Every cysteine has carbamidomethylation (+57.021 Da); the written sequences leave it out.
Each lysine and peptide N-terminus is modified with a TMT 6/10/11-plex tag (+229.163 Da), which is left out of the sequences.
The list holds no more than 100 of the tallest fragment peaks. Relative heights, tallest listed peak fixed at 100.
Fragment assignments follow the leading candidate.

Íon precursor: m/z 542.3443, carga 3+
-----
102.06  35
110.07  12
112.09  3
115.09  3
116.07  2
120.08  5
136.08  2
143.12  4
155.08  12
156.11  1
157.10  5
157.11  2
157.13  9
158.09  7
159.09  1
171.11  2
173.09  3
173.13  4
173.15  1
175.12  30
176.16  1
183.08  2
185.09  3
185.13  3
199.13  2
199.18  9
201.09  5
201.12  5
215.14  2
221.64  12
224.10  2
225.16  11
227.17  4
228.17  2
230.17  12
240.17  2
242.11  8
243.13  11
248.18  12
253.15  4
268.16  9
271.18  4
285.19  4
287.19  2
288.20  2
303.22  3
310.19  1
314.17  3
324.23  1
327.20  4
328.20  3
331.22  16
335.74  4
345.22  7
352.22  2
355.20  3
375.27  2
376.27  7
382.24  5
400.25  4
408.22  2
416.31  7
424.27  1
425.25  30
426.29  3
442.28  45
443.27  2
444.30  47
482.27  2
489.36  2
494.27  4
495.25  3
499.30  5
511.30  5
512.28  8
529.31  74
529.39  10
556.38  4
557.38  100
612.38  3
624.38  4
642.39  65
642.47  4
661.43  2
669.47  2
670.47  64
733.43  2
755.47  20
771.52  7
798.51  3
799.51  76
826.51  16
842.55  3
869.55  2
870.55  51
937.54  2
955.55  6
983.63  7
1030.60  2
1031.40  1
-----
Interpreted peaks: 102.06 immonium E, 112.09 immonium R-NH3, 143.12 internal GL-CO, 155.08 internal PG, 157.10 internal SP-CO, 157.11 y1-H2O, 157.13 internal AL-CO, 158.09 y1-NH3, 171.11 internal GL, 173.09 internal EA-CO, 173.13 internal IS-CO, 175.12 y1, 183.08 internal EA-H2O, 185.09 internal SP, 185.13 internal AL, 199.18 internal LL-CO, 201.09 internal EA, 201.12 internal IS, 215.14 internal LE-CO, 221.64 y4(2+), 224.10 internal SPG-H2O, 227.17 internal LL, 230.17 tag ion, 242.11 internal SPG, 243.13 internal LE, 268.16 internal PGL, 271.18 y2-NH3, 288.20 y2, 303.22 a1, 314.17 internal LEA, 328.20 y3-NH3, 331.22 b1, 345.22 y3, 355.20 internal ISPG, 416.31 a2, 424.27 y4-H2O, 425.25 y4-NH3, 426.29 b2-H2O, 442.28 y4, 444.30 b2, 511.30 y5-H2O, 512.28 y5-NH3, 529.31 y5, 529.39 a3, 557.38 b3, 624.38 y6-H2O, 642.39 y6, 670.47 b4, 755.47 y7, 771.52 a5, 799.51 b5, 826.51 y8, 842.55 a6, 870.55 b6, 937.54 y9-H2O, 955.55 y9, 983.63 b7
Assignment: TLLLEALISPGLR (99%)
Modifications: only the fixed ones | Chemical formula: C72[13C]4H134N17[15N]O20 | Theoretical neutral mass: 1624.0126 Da | Explained intensity: 86% | Bond coverage: 12 of 12 | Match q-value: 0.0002 | Species: Mus musculus | Observed mass: 1624.011 Da | Residues the ladder does not order: none

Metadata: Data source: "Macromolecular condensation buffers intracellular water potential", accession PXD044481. The sample material stems from Mus musculus. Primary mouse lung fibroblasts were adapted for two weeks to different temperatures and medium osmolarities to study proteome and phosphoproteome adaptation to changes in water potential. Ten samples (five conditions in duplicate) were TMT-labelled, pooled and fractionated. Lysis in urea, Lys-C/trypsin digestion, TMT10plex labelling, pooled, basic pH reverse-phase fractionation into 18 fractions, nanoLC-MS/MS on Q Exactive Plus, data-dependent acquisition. Experimental condition: material: primary lung fibroblasts; tmt channels: control, hypoosmotic, hyperosmotic, low temperature, high temperature (duplicates) mixed in one run. Protease for the digest: trypsin. The experiment used HCD for fragmentation.